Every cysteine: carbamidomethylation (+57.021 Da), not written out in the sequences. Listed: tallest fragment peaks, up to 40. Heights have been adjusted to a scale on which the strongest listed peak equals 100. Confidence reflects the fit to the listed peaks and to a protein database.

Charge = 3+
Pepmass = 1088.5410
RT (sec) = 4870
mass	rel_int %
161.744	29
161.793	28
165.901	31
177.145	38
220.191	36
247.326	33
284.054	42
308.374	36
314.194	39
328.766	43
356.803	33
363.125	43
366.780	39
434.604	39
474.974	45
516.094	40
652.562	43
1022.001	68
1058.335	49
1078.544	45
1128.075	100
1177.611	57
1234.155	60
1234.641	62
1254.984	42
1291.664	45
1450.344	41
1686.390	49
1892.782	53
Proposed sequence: (pyro)-QAADQNADLVVLPEYAVFTVPTMDDRFVR
Assignment confidence: 60%
Annotation: [(1022.001, "y17++"), (1078.544, "y18++"), (1128.075, "y19++"), (1177.611, "y20++"), (1234.155, "y21++"), (1291.664, "y22++")]

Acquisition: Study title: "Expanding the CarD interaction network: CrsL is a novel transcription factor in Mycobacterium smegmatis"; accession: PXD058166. The specimen is from Mycolicibacterium smegmatis. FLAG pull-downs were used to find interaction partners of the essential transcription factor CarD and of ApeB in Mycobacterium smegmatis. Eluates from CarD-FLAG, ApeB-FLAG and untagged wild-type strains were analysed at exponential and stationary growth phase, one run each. Protease for the digest: trypsin. MS/MS on Orbitrap Fusion Lumos, fragmentation by HCD.